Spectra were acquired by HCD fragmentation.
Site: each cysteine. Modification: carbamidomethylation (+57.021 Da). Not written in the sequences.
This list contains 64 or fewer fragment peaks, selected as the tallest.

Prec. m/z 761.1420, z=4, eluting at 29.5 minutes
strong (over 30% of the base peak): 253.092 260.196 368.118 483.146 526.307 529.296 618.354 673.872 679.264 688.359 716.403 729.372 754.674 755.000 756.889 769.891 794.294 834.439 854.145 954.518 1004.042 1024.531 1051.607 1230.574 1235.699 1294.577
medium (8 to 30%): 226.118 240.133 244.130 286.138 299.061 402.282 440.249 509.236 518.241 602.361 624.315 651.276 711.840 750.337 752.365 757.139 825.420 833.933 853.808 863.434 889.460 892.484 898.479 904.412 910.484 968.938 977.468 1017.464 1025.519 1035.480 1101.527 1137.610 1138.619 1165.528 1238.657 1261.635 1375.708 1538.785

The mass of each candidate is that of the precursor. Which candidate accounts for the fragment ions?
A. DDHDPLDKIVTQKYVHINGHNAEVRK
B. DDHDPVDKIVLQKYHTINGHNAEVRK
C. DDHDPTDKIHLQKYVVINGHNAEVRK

DDHDPVDKIVLQKYHTINGHNAEVRK, candidate B.

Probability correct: 99%
Annotated peaks:
- int. DK, 244.130
- int. DH, 253.092
- b3, 368.118
- y3, 402.282
- int. PVDK, 440.249
- b4, 483.146
- b9-H2O++, 509.236
- b9++, 518.241
- y5, 602.361
- b11++, 624.315
- a6, 651.276
- b6, 679.264
- y6, 716.403
- parent-NH3++++, 756.889
- parent-NH3++++ isotope, 757.139
- y13++, 769.891
- b7, 794.294
- b14-NH3++, 825.420
- b14++, 833.933
- b14++ isotope, 834.439
- y22+++, 853.808
- y22+++ isotope, 854.145
- y15-NH3++, 889.460
- y8-H2O, 892.484
- y8, 910.484
- y16++, 954.518
- y17++, 1004.042
- b9-H2O, 1017.464
- y9, 1024.531
- b9, 1035.480
- y10, 1137.610
- y11, 1238.657
- y13, 1538.785